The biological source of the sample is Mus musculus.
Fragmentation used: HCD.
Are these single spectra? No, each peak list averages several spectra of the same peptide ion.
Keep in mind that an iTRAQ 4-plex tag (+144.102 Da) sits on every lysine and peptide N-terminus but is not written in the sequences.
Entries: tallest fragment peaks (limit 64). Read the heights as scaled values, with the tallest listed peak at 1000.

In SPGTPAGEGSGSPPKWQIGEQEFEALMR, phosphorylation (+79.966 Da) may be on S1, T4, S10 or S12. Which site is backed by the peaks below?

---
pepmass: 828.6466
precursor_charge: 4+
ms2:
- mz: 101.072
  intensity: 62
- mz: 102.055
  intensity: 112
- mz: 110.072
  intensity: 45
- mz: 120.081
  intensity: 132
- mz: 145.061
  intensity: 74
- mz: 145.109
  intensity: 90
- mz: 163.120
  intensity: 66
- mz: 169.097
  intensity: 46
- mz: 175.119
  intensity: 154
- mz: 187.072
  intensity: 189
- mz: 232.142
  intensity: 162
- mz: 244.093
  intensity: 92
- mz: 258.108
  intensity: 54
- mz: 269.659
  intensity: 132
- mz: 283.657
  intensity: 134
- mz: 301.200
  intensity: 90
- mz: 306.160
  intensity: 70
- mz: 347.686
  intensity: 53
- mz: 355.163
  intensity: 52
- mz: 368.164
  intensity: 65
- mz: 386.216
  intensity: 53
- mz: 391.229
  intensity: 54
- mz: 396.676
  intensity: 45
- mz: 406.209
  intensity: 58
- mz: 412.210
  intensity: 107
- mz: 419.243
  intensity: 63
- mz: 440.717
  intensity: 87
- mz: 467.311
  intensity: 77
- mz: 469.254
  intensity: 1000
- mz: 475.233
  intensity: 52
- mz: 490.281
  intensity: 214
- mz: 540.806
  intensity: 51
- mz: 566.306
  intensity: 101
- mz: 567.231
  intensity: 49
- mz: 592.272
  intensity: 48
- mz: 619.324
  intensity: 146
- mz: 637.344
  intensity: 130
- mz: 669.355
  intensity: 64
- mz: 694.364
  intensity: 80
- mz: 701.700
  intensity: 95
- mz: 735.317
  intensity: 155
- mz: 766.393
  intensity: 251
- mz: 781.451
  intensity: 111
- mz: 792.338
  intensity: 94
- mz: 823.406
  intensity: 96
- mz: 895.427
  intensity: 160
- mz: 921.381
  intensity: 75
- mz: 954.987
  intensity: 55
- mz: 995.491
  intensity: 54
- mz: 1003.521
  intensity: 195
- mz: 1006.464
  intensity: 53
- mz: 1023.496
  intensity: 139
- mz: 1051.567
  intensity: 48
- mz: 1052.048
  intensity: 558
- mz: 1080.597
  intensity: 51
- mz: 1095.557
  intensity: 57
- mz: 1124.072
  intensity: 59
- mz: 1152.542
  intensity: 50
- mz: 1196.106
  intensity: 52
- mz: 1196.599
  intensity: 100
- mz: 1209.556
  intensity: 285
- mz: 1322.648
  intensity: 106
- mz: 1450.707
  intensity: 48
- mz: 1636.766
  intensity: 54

The modification sits at T4, so the peptide is SPGT(ph)PAGEGSGSPPKWQIGEQEFEALMR. Agreement with b1 at 232.142 and b3 at 386.216 is found for T4 but not for S1. Fits T4, not S10: b6 at 735.317, b7 at 792.338 and b8 at 921.381. b6 at 735.317, b7 at 792.338 and b8 at 921.381: consistent with T4, not with S12.

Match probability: 98%
Fragment annotation:
101.072 → Imm-Q
102.055 → Imm-E
120.081 → Imm-F
145.061 → int GS
145.109 → tag ion
169.097 → int PA
175.119 → y1
187.072 → int GE
232.142 → b1
244.093 → int GEG
258.108 → int EQ
301.200 → a2
306.160 → y2
355.163 → int PAGE
386.216 → b3
419.243 → y3
467.311 → int PPK
469.254 → b4-H3PO4
490.281 → y4
566.306 → b5-H3PO4
567.231 → b4
619.324 → y5
637.344 → b6-H3PO4
669.355 → y15(3+)
694.364 → b7-H3PO4
701.700 → y16(3+)
735.317 → b6
766.393 → y6
781.451 → int PPKWQ
792.338 → b7
823.406 → b8-H3PO4
895.427 → y7
921.381 → b8
954.987 → y14(2+)
995.491 → b17(2+)
1003.521 → y15(2+)
1006.464 → y8-NH3
1023.496 → y8
1095.557 → y17(2+)
1124.072 → y18(2+)
1152.542 → y9
1196.106 → y20(2+)
1196.599 → y20(2+) M+1
1209.556 → y10
1322.648 → y11
1450.707 → y12
1636.766 → y13